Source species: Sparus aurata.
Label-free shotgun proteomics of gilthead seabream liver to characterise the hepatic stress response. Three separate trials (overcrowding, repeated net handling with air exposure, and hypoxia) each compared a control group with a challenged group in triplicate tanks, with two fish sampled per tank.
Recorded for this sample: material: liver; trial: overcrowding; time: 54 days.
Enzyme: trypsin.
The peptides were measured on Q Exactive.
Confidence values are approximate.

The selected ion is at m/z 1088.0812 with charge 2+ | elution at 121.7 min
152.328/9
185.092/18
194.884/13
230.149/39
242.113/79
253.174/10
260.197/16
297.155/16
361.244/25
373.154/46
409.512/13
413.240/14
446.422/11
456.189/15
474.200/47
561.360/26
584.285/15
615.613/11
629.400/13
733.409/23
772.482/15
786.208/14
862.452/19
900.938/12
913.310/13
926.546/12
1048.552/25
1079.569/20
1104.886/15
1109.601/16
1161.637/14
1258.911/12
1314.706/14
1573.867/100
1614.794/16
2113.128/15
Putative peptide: (+27.99)-VGGMTKPTTLISVEGDTVTLK 0.90
Modified residues: formylation on the N-terminus
Monoisotopic mass: 2174.1504 Da
Precursor mass error: -1.2 ppm
Matched intensity: 73%
Bond coverage: 12 of 20
Measured neutral mass: 2174.148 Da
Order not shown by the fragments: V1-G2, P7-L10, S12-V13, G15-D16, T17-V18, L20-K21
Matched peaks: 185.092 (b2), 230.149 (TK internal), 242.113 (b3), 260.197 (y2), 361.244 (y3), 373.154 (b4), 413.240 (PTTL internal), 456.189 (b5-H2O), 474.200 (b5), 561.360 (y5), 584.285 (b6-H2O), 733.409 (y7), 862.452 (y8), 1048.552 (y10), 1079.569 (p-NH3++), 1109.601 (b11-H2O), 1161.637 (y11), 1573.867 (y15), 1614.794 (b16)